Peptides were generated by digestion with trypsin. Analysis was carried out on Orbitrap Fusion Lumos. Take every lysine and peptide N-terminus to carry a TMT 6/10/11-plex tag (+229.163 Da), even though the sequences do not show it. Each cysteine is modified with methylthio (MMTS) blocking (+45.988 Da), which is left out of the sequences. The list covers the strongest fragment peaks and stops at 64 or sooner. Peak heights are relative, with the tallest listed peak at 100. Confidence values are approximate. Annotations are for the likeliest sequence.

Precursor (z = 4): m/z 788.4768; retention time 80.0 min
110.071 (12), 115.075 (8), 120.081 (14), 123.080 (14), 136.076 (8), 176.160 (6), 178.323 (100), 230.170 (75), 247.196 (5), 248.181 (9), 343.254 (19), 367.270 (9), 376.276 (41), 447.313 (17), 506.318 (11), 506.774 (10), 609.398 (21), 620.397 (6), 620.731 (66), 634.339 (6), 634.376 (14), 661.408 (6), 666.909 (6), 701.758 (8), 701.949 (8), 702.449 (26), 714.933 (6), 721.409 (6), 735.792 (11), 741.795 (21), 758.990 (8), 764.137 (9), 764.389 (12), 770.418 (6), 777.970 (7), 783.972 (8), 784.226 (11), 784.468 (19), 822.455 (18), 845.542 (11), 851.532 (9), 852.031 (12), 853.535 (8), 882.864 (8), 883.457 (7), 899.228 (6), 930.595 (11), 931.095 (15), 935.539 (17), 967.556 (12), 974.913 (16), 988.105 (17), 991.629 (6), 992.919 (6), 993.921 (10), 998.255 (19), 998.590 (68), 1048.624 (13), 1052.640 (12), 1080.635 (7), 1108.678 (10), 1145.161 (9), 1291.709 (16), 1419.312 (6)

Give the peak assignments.
y1 at 376.28, y2^2+ at 367.27, y6^2+ at 609.40, y7^2+ at 666.91, y8^2+ at 845.54, y10^2+ at 930.60, y10^3+ at 620.73, y11^2+ at 988.11, y12^3+ at 701.76, y13^2+ at 1108.68, b1 at 343.25, b2 at 506.32, b3 at 634.38, b4 at 721.41, b5 at 822.46, b6 at 935.54, b7 at 1048.62, b9 at 1291.71, b13^2+ at 967.56, b15^2+ at 1080.64, b16^2+ at 1145.16, parent-18^4+ at 783.97, parent-17^4+ at 784.23, imm(Y) at 136.08, whole tag at 230.17, y10^2+ M+1 at 931.10

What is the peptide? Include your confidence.
  LYQSTLLQDGLKDLLEEKK - high, 99%

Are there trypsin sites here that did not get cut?
It contains 2, located after K12 and K18.